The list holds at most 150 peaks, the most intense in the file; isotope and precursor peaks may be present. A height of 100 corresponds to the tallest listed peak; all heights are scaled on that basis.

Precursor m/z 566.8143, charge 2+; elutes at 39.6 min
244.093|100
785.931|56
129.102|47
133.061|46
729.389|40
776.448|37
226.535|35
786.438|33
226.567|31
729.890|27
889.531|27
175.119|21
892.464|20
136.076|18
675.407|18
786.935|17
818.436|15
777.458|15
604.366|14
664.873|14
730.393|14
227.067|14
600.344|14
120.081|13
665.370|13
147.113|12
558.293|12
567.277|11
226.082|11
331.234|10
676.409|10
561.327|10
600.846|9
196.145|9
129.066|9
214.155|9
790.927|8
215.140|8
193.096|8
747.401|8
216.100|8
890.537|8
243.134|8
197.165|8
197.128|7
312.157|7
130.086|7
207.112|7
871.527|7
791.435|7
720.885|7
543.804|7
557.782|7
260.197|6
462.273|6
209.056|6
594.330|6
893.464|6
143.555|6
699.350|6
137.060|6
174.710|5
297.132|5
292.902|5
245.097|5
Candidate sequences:
#1 DQLTASSVAIK | very strong
PTMs: none
Mass error: +0.4 ppm
Share of listed intensity explained: 34%
Bonds covered: 7 of 10
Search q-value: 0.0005
Precursor neutral mass: 1131.614 Da
Stretches of unproven order: D1-Q2, S6-V8
Peak labels: [(129.102, "y1-H2O"), (130.086, "y1-NH3"), (147.113, "y1"), (216.100, "a2"), (226.082, "b2-H2O"), (244.093, "b2"), (245.097, "b2 iso1"), (260.197, "y2"), (331.234, "y3"), (604.366, "y6"), (675.407, "y7"), (676.409, "y7 iso1"), (776.448, "y8"), (777.458, "y8 iso1"), (871.527, "y9-H2O"), (889.531, "y9"), (890.537, "y9 iso1")]

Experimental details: In terms of species, the sample is from Fomitopsis pinicola. The digestion used trypsin. The spectra were recorded on Orbitrap Exploris 480.